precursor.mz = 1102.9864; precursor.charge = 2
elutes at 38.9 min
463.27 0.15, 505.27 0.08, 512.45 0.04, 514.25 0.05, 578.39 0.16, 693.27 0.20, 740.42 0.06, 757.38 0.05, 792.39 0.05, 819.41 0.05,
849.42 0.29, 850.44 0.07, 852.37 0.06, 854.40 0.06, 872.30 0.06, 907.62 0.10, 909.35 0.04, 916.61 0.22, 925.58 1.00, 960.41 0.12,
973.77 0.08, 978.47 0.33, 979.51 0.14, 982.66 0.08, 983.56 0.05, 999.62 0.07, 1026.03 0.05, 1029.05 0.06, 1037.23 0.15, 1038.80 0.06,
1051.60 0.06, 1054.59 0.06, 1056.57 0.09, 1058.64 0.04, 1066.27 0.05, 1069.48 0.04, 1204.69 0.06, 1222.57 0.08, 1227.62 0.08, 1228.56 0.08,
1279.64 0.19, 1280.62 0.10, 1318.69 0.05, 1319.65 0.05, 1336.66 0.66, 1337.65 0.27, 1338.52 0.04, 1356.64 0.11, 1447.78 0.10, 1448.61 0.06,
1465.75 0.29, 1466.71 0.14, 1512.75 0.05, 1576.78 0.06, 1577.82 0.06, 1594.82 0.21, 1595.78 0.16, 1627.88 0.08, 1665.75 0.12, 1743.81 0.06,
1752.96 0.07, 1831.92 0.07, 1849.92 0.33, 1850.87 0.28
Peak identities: 463.27: y4, 578.39: y5, 693.27: y6, 792.39: y7, 849.42: y8, 978.47: y9, 1222.57: y11, 1279.64: y12, 1336.66: y13, 1465.75: y14, 1594.82: y15, 1665.75: y16, 1752.96: y17, 1849.92: y18, 925.58: y18++, 982.66: y19++, 740.42: b8, 1227.62: b13, 1356.64: b14, 1512.75: b16, 1627.88: b17, 960.41: y9-H2O, 1204.69: y11-H2O, 1318.69: y13-H2O, 1319.65: y13-NH3, 1447.78: y14-H2O, 1576.78: y15-H2O, 1831.92: y18-H2O, 916.61: y18-H2O++, 973.77: y19-H2O++, 852.37: b9-NH3, 909.35: b10-NH3, 512.45: a6, 850.44: y8 isotope, 979.51: y9 isotope, 1228.56: b13 isotope, 1280.62: y12 isotope, 1337.65: y13 isotope, 1466.71: y14 isotope, 1595.78: y15 isotope, 1850.87: y18 isotope
Best candidate: IGANPSAEEGGEDEGVDDSTQK, fairly confident, 90%
Theoretical neutral mass: 2203.9353 Da; Explained intensity: 83%; Bonds covered: 15 of 21; Source protein: Translationally-controlled tumor protein 1 (TCTP1, P31265); Peptide ends: one end was not made by the enzyme

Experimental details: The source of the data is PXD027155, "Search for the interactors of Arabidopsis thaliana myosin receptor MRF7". Organism(s): Arabidopsis thaliana. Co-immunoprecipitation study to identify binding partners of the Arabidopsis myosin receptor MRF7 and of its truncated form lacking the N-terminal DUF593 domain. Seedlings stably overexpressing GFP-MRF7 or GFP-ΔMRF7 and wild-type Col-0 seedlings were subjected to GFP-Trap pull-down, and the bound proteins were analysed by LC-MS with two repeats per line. The sample: strain: Col-0; material: whole seedlings; genotype: overexpression of GFP-ΔMRF7 (lacking DUF593); treatment: GFP-Trap pull-down; time: 2 weeks; medium: half-strength MS agar; extract: GFP-Trap co-immunoprecipitate, in-gel trypsin digest. Protein digestion was performed with trypsin. Instrument and fragmentation method: LTQ Orbitrap Velos, CID. Expect fragment mass errors of up to 0.5 m/z.